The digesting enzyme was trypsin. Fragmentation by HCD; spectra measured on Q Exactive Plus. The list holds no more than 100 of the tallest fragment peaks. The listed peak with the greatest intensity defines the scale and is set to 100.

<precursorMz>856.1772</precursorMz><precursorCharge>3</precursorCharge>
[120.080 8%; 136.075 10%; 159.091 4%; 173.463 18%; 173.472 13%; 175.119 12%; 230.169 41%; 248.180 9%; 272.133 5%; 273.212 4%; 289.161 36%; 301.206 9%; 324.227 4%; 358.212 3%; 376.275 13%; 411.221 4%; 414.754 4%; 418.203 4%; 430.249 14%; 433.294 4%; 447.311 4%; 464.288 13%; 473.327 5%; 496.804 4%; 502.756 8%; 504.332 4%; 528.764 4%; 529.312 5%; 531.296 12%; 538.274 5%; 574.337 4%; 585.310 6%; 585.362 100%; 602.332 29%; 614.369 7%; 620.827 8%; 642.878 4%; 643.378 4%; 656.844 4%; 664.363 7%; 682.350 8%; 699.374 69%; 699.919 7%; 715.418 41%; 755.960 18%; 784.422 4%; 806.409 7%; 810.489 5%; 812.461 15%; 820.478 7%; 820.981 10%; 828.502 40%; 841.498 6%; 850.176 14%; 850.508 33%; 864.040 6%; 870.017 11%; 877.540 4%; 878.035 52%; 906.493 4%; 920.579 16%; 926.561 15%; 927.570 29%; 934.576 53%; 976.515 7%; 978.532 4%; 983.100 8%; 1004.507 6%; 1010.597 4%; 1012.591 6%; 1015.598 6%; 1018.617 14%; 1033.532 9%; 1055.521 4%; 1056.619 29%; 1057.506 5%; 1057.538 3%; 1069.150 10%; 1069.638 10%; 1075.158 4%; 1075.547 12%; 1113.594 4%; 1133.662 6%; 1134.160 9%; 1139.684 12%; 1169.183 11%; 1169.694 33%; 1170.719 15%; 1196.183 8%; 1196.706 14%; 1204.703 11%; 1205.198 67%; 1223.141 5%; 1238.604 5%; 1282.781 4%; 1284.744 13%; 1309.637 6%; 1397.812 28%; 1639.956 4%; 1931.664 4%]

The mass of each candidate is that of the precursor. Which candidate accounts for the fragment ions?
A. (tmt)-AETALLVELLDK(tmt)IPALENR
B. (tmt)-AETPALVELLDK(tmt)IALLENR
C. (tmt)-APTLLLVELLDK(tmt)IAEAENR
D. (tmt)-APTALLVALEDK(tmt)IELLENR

A

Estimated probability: 0.99
Annotated peaks:
y1	175.119
cleaved tag	230.169
y2-NH3	272.133
a1	273.212
y2	289.161
b1	301.206
int. PALE	411.221
y3	418.203
b2	430.249
b3	531.296
a4	574.337
y8²⁺	585.362
b4	602.332
y9²⁺	642.878
y9²⁺ M+1	643.378
y6-NH3	682.350
y6	699.374
b5	715.418
y11²⁺	755.960
b6-H2O	810.489
y7	812.461
y12²⁺	820.478
y12²⁺ M+1	820.981
b6	828.502
p-H2O³⁺	850.176
p-NH3³⁺	850.508
y13²⁺	870.017
b12²⁺	878.035
y14²⁺	926.561
b7	927.570
b13²⁺	934.576
b14²⁺	983.100
b15²⁺	1018.617
b8	1056.619
y17²⁺	1069.150
b16²⁺	1075.158
y18²⁺	1133.662
y18²⁺ M+1	1134.160
b17²⁺	1139.684
b9	1169.694
b18²⁺	1196.706
b10	1282.781
y9	1284.744
b11	1397.812
y12	1639.956